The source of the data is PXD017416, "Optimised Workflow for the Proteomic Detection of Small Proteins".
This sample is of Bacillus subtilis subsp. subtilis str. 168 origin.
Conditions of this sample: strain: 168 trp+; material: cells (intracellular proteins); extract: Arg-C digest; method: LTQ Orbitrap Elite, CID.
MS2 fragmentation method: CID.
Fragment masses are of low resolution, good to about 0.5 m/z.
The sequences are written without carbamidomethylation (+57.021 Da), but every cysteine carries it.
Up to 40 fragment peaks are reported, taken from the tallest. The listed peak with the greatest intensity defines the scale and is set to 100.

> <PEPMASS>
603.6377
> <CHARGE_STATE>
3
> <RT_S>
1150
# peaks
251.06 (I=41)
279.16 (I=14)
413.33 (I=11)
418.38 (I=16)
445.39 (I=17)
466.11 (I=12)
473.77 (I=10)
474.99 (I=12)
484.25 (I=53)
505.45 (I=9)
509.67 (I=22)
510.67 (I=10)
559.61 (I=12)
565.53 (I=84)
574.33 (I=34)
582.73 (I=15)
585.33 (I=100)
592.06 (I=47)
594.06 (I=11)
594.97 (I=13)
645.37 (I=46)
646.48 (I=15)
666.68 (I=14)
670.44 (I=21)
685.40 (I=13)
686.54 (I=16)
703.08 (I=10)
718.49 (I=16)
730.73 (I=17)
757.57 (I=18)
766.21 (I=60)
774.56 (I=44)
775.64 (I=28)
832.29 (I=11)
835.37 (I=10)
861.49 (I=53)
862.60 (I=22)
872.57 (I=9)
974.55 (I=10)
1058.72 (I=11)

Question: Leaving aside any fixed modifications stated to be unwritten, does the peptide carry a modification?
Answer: No, none to report.

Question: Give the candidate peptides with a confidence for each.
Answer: DYAKKNDLSEAEAINK
Confidence: 99%

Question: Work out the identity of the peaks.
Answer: {"a2": 251.06, "b2": 279.16, "b7^2+": 418.38, "y4": 445.39, "b8^2+": 474.99, "y15^3+": 565.53, "y5": 574.33, "b10^2+": 582.73, "y6": 645.37, "y6 13C": 646.48, "y12^2+": 666.68, "b13^2+": 718.49, "y13^2+": 730.73, "y14^2+": 766.21, "y7": 774.56, "y7 13C": 775.64, "b15^2+": 832.29, "b7": 835.37, "y8": 861.49, "y8 13C": 862.60, "y9": 974.55}

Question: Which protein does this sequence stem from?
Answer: Phosphomethylpyrimidine synthase (thiC, P45740), residues 557 to 572.

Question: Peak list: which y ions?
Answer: y4, y5, y6, y7, y8, y9, y12, y13, y14 and y15.